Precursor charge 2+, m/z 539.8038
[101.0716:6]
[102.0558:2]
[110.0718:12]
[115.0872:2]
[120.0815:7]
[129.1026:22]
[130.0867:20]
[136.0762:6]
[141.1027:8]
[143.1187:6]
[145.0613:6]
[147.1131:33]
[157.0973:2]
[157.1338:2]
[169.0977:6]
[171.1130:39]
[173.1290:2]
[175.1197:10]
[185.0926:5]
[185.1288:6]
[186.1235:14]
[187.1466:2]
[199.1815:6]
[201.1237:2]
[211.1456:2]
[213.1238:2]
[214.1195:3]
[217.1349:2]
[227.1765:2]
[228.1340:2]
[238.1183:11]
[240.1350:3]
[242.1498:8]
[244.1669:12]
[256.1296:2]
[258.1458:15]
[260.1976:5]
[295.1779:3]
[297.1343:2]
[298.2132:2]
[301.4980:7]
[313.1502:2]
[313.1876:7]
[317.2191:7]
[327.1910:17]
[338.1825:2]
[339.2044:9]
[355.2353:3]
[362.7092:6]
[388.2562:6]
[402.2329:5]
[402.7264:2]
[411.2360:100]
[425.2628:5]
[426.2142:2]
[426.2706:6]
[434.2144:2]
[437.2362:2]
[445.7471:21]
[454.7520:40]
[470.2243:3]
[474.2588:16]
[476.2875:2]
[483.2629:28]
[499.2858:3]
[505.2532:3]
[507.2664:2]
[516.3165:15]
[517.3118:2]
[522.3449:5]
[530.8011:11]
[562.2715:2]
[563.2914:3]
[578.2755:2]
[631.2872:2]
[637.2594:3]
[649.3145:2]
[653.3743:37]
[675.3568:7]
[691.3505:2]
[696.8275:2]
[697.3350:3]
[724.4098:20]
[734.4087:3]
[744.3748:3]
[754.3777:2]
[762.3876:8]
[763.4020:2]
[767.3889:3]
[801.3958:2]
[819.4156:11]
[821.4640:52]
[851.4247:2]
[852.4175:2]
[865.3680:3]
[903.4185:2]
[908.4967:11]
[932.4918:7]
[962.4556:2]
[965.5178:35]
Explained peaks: y8++ = 411.2360; y8 = 821.4640; y9++ = 454.7520; b2 = 171.1130; y6 = 653.3743; y10 = 965.5178; y1 = 147.1131; y10++ = 483.2629; y1-H2O = 129.1026; y9-H2O++ = 445.7471; y1-NH3 = 130.0867; y7 = 724.4098; y6++ = 327.1910; y10-H2O++ = 474.2588; y5 = 516.3165; b3 = 258.1458; imm(H) = 110.0718; b9 = 819.4156; prec-H2O++ = 530.8011; y9 = 908.4967; internal SPA-H2O = 238.1183; b8 = 762.3876; internal AGL = 242.1498; internal PA-CO = 141.1027; y3 = 317.2191; b10 = 932.4918; internal PA = 169.0977; internal GS = 145.0613; y4 = 388.2562; a2 = 143.1187; y7++ = 362.7092; imm(Q) = 101.0716; y2 = 260.1976; internal SP = 185.0926; b6 = 563.2914; y5-NH3 = 499.2858; b3-H2O = 240.1350; b8-H2O = 744.3748; internal PAHQA = 505.2532; internal PAHQ = 434.2144; internal PAHQAG = 562.2715; b7 = 691.3505; y8-NH3++ = 402.7264; internal GSPA = 313.1502; internal SPA = 256.1296; internal SP-CO = 157.0973; b9-H2O = 801.3958
First choice: IGSPAHQAGLK
Match probability: 0.99
Next best: none
Chemical formula: C47H79N15O14
Cleavages seen: 10 of 10
Neutral mass: 1077.593 Da

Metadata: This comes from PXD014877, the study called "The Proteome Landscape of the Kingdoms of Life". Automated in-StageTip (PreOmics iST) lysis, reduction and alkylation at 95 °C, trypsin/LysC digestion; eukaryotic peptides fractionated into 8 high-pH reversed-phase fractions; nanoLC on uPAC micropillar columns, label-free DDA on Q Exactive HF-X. Sample details: organism: Gallus gallus; fraction: high-pH fraction 7. The protein sample was treated with trypsin for digestion. Note that fragmentation was by HCD.